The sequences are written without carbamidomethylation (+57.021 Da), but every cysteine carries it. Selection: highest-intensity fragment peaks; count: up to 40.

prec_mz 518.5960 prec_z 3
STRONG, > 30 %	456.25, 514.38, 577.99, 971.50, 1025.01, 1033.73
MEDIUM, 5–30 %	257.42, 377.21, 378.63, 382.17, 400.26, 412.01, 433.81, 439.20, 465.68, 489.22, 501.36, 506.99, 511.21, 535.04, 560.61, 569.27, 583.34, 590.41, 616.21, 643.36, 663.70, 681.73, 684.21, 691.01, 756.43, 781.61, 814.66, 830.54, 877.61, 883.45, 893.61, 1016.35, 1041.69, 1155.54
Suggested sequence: FQHGISQLENPQR (high, 90%)
Modifications: none
Molecular formula: C67H104N22O21
Calculated mass: 1552.7746 Da
Explained intensity: 40%
Bond coverage: 5 of 12
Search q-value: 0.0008
Species: Desulfonema magnum
Precursor neutral mass: 1552.766 Da
Fragment assignments:
378.63 → y(6)++
382.17 → y(3)-H2O
400.26 → y(3)
433.81 → y(7)-H2O++
456.25 → b(8)++
514.38 → y(4)
569.27 → b(10)-NH3++ or b(10)-H2O++
577.99 → b(10)++
583.34 → b(5)
643.36 → y(5)
756.43 → y(6)
971.50 → y(8)

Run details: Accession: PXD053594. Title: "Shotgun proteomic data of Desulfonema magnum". This one is from Desulfonema magnum str. Montpellier. The sample: material: cells; medium: benzoate; extract: whole-cell lysate, in-solution tryptic digest (shotgun). The enzyme used for digestion was trypsin. The mass spectrometer was Bruker Daltonics amaZon series. Low-resolution MS/MS; allow 0.5 m/z on fragment masses.